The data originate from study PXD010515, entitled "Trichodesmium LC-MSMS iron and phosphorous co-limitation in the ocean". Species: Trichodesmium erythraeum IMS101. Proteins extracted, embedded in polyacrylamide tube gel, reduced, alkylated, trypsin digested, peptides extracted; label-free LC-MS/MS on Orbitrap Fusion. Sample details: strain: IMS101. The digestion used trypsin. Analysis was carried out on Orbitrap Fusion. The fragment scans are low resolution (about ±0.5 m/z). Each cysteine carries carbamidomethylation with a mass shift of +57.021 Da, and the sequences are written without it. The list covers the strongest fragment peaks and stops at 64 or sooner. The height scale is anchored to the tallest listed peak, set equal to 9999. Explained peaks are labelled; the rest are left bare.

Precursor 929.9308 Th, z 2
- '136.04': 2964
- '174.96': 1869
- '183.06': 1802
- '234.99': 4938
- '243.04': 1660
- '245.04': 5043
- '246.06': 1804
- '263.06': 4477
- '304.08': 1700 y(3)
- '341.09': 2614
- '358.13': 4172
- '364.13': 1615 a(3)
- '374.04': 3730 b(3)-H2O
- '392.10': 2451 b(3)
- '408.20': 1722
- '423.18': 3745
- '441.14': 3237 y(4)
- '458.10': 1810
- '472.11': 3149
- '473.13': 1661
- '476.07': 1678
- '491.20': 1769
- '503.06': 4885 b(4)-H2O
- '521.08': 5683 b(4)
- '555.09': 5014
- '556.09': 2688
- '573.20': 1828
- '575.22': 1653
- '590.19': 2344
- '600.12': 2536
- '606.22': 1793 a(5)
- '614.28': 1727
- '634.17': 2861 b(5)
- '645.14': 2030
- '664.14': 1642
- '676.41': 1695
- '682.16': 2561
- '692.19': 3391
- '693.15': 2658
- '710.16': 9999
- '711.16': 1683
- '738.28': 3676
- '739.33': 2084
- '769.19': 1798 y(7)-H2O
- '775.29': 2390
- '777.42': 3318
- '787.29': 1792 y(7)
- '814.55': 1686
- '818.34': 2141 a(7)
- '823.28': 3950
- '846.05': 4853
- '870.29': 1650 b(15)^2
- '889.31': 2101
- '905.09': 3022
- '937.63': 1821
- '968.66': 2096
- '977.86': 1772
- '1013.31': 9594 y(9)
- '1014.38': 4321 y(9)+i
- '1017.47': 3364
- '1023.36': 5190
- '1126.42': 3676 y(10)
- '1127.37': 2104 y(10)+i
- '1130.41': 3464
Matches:
1. EFDEIVIPENMTHPST, probability 99%
Elemental formula: C81H123N19O29S | Calculated mass: 1857.8455 Da | Precursor mass error: +0.8 ppm | Share of listed intensity explained: 29% | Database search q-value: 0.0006 | Protein match: Fumarate hydratase class II (fumC, Q116C7) | Organism: Trichodesmium erythraeum | Measured neutral mass: 1857.847 Da | Order not fixed by the main ion series: E1-D3, P8-E9, N10-T12, P14-S15